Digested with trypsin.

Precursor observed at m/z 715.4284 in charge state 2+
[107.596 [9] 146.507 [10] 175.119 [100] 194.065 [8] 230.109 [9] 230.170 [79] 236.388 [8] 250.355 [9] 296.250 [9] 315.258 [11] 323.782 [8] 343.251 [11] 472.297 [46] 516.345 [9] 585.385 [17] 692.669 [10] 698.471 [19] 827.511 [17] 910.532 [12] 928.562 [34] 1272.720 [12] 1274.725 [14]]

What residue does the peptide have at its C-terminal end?
R, that is, arginine.

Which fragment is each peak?
175.12 y1
343.25 b1
472.30 b2
585.39 b3
698.47 b4
827.51 b5
928.56 b6
910.53 b6-H2O
315.26 a1
230.17 whole tag

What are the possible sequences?
1) [TMT6plex]-LEILETIVDR	0.99

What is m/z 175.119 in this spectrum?
Identity of m/z 175.119: y1 - the last residue (R), charge 1+.